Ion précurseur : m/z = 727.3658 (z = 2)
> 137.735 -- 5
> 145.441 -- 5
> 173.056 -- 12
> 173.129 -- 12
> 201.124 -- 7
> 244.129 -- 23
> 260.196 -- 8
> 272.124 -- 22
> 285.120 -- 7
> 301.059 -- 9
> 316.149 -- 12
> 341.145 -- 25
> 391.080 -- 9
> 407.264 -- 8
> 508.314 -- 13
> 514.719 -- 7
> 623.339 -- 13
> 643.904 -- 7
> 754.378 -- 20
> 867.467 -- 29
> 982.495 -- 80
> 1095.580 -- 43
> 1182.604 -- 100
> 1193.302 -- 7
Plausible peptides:
1. DGVSLDLMDTFLK - 0.99
Modifications: none; Chemical formula: C64H104N14O22S; Monoisotopic mass: 1452.7170 Da; Mass error: +0.0 ppm; Intensity explained: 88%; Backbone bonds with an ion: 10 of 12; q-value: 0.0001
Fragment assignments: y10 (1182.604) | y8 (982.495) | y9 (1095.580) | y7 (867.467) | b4-H2O (341.145) | a3 (244.129) | b3 (272.124) | y6 (754.378) | y5 (623.339) | y4 (508.314) | int SL-CO (173.129) | b2 (173.056) | int SLD (316.149) | y3 (407.264) | y2 (260.196) | int SL (201.124)

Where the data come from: Species in the dataset: Spodoptera frugiperda and Trichoplusia ni. The sample: strain: High Five; material: cells; extract: tryptic peptides, high pH reversed-phase prefractionated; method: MaxQuant Andromeda peak list, HCD FTMS. Proteolysis was carried out with trypsin. Fragment m/z values are singly charged equivalents where a charge could be assigned, and as recorded otherwise.